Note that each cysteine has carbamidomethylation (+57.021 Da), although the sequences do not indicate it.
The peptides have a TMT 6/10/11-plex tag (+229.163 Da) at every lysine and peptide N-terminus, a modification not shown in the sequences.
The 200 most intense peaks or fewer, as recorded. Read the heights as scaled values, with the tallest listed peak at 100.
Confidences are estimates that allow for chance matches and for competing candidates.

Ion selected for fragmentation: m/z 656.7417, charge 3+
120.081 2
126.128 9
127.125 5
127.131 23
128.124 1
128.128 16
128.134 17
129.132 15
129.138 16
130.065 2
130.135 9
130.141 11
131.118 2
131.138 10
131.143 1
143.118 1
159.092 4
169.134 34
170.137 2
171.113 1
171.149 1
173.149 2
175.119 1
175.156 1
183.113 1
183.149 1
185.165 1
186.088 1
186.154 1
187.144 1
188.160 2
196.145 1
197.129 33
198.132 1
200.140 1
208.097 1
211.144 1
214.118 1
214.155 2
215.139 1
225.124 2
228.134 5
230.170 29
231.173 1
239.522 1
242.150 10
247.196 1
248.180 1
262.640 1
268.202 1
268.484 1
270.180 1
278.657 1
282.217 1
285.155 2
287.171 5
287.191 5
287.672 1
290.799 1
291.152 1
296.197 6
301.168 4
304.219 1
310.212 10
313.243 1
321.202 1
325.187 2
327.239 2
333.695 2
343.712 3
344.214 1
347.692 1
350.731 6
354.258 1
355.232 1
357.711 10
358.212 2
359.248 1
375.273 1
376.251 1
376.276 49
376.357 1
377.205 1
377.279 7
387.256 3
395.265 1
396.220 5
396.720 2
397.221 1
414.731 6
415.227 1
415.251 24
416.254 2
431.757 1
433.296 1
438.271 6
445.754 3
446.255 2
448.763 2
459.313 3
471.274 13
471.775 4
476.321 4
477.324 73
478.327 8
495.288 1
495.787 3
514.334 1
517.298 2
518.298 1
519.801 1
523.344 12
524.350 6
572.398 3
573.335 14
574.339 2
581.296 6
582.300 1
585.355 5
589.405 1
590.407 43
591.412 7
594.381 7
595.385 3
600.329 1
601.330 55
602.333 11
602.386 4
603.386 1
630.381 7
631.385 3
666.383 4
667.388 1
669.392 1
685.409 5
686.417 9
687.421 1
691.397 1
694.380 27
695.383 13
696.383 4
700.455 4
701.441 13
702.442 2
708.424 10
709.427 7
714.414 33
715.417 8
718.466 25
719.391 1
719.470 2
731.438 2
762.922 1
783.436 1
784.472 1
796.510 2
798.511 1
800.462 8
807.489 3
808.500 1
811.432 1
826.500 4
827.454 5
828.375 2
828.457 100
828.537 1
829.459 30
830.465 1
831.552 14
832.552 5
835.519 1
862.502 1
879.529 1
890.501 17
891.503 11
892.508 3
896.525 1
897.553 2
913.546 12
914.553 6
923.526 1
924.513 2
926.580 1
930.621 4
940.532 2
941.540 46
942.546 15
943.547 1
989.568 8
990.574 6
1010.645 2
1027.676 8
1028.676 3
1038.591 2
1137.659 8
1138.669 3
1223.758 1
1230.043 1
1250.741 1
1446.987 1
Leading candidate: GQWINLPVLQLTK
Conf.: 99%
Also possible: none in contention
Modifications: only the fixed ones
Formula: C87[13C]8H156N20[15N]2O22
Calculated mass: 1967.1974 Da
Precursor mass error: +3.0 ppm
Bond coverage: 12 of 12
Organism: Homo sapiens
Observed mass: 1967.203 Da
Assigned peaks:
126.128 tag reporter
127.125 tag reporter
127.131 tag reporter
128.124 tag reporter
128.128 tag reporter
128.134 tag reporter
129.132 tag reporter
129.138 tag reporter
130.135 tag reporter
130.141 tag reporter
131.138 tag reporter
131.143 tag reporter
159.092 Imm-W
169.134 int. PV-28
170.137 int. PV-28 isotope
183.149 int. LP-28
187.144 int. LT-28
197.129 int. PV
198.132 int. PV isotope
200.140 int. IN-28
211.144 int. LP
214.155 int. LQ-28
215.139 int. LT
228.134 int. IN
230.170 tag ion
231.173 tag ion isotope
242.150 int. LQ
287.191 b1
310.212 int. LPV
325.187 int. NLP
350.731 y4-18^2
355.232 int. LQL
359.248 y1-17
376.276 y1
377.279 y1 isotope
387.256 a2
415.251 b2
416.254 b2 isotope
438.271 int. INLP
459.313 y2-18
477.324 y2
478.327 y2 isotope
572.398 y3-18
573.335 a3
574.339 a3 isotope
590.407 y3
591.412 y3 isotope
601.330 b3
602.333 b3 isotope
686.417 a4
687.421 a4 isotope
700.455 y4-18
701.441 y4-17
702.442 y4-17 isotope
714.414 b4
715.417 b4 isotope
718.466 y4
719.470 y4 isotope
800.462 a5
811.432 b5-17
828.457 b5
829.459 b5 isotope
830.465 b5 2nd isotope
831.552 y5
832.552 y5 isotope
913.546 a6
914.553 a6 isotope
923.526 b6-18
924.513 b6-17
930.621 y6
941.540 b6
942.546 b6 isotope
943.547 b6 2nd isotope
1010.645 y7-17
1027.676 y7
1028.676 y7 isotope
1038.591 b7
1137.659 b8
1138.669 b8 isotope
1250.741 b9
Another precursor seems to contribute: M(+15.99)FGIPVVVAVNAFK (3+, m/z 656.06): y2 523.344, b3 581.296, y3 594.381, b4 694.380, y4 708.424, y5 807.489, b6 890.501, b7 989.568

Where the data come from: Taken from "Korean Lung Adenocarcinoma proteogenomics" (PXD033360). The sample is from Homo sapiens. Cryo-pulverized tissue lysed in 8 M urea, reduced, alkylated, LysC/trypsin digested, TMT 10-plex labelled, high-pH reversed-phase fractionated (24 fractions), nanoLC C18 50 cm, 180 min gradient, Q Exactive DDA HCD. Sample conditions: material: lung tissue; clinical group: never-smoker lung adenocarcinoma without EGFR or ALK alteration; extract: tryptic peptides, high-pH reversed-phase fraction, global proteome; fraction: 6. The protease here was trypsin. Acquisition: HCD on Q Exactive.